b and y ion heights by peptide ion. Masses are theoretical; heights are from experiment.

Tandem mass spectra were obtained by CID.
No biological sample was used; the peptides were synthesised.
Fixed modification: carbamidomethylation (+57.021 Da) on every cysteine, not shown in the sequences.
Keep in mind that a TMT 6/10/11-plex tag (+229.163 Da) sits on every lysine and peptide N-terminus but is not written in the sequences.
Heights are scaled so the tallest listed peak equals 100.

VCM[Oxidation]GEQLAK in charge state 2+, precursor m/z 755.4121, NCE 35
```
329.239 (65) (b1)
376.276 (99) (y1)
447.313 (85) (y2)
489.269 (54) (b2)
560.397 (54) (y3)
591.296 (5) (y8(2+))
636.305 (54) (b3)
688.456 (100) (y4)
693.326 (5) (b4)
817.498 (12) (y5)
822.369 (54) (b5)
874.520 (97) (y6)
950.427 (37) (b6)
1021.555 (17) (y7)
1063.511 (53) (b7)
1134.548 (77) (b8)
1181.586 (56) (y8)
```

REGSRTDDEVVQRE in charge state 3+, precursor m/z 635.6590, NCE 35
```
286.671 (2) (b3(2+))
304.162 (1) (y2)
386.271 (6) (b1)
408.238 (7) (b5(2+))
432.220 (2) (y3)
437.717 (1) (y7(2+))
458.762 (6) (b6(2+))
495.230 (6) (y8(2+))
515.314 (7) (b2)
516.275 (86) (b7(2+))
531.289 (5) (y4)
545.754 (1) (y9(2+))
572.335 (12) (b3)
573.789 (100) (b8(2+))
623.805 (37) (y10(2+))
638.310 (2) (b9(2+))
659.367 (2) (b4)
687.844 (7) (b10(2+))
695.831 (13) (y12(2+))
737.378 (11) (b11(2+))
759.400 (55) (y6)
760.353 (38) (y13(2+))
801.408 (12) (b12(2+))
874.427 (37) (y7)
989.453 (2) (y8)
1090.501 (2) (y9)
```

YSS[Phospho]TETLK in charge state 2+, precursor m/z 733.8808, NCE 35
```
360.229 (2) (y4(2+))
376.276 (62) (y1)
393.234 (31) (b1)
410.753 (2) (y5(2+))
480.266 (20) (b2)
489.360 (27) (y2)
494.252 (2) (y6(2+))
537.768 (2) (y7(2+))
590.407 (51) (y3)
647.264 (11) (b3)
719.450 (33) (y4)
748.312 (1) (b4)
820.498 (100) (y5)
877.354 (19) (b5)
978.402 (3) (b6)
987.496 (11) (y6)
1074.528 (16) (y7)
1091.486 (9) (b7)
```

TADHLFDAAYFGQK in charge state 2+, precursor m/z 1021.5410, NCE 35
```
331.218 (7) (b1)
376.276 (13) (y1)
402.255 (9) (b2)
504.334 (5) (y2)
515.264 (2) (b7(2+))
517.282 (100) (b3)
550.782 (2) (b8(2+))
561.356 (30) (y3)
654.341 (31) (b4)
667.833 (1) (b10(2+))
708.424 (32) (y4)
763.404 (2) (y11(2+))
767.425 (30) (b5)
820.917 (2) (y12(2+))
856.436 (4) (y13(2+))
871.488 (37) (y5)
914.493 (23) (b6)
942.525 (32) (y6)
1013.562 (47) (y7)
1029.520 (41) (b7)
1100.557 (18) (b8)
1128.589 (29) (y8)
1171.594 (22) (b9)
1275.657 (44) (y9)
1334.658 (15) (b10)
1388.741 (17) (y10)
1481.726 (10) (b11)
1525.800 (80) (y11)
1538.748 (3) (b12)
1640.827 (5) (y12)
1666.806 (7) (b13)
1711.864 (3) (y13)
```

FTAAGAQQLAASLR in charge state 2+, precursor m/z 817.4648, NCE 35
```
288.203 (2) (y2)
375.235 (8) (y3)
377.239 (38) (b1)
446.272 (8) (y4)
478.286 (40) (b2)
479.277 (6) (y9(2+))
517.309 (15) (y5)
549.323 (59) (b3)
620.361 (56) (b4)
630.393 (15) (y6)
677.382 (48) (b5)
748.419 (44) (b6)
758.452 (17) (y7)
876.478 (28) (b7)
886.510 (24) (y8)
957.548 (22) (y9)
1004.536 (35) (b8)
1014.569 (100) (y10)
1085.606 (81) (y11)
1117.620 (27) (b9)
1156.643 (66) (y12)
1188.657 (26) (b10)
1257.691 (100) (y13)
1259.695 (24) (b11)
1346.727 (8) (b12)
1459.811 (9) (b13)
```

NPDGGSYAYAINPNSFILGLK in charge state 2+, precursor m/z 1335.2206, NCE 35
```
376.276 (4) (y1)
441.266 (1) (b2)
489.360 (6) (y2)
546.381 (26) (y3)
556.293 (47) (b3)
613.314 (3) (b4)
659.465 (28) (y4)
670.336 (7) (b5)
757.368 (9) (b6)
758.458 (2) (y12(2+))
772.549 (13) (y5)
839.990 (1) (y13(2+))
919.618 (11) (y6)
920.431 (23) (b7)
957.040 (1) (y15(2+))
991.468 (32) (b8)
1006.650 (14) (y7)
1029.067 (2) (y17(2+))
1057.578 (1) (y18(2+))
1120.693 (9) (y8)
1154.532 (50) (b9)
1163.618 (10) (y20(2+))
1217.745 (100) (y9)
1225.569 (60) (b10)
1338.653 (13) (b11)
1444.873 (21) (y11)
1452.696 (60) (b12)
1515.910 (26) (y12)
1663.791 (3) (b14)
1678.973 (20) (y13)
1750.010 (13) (y14)
1750.823 (8) (b15)
1897.892 (4) (b16)
1913.073 (3) (y15)
2000.105 (1) (y16)
```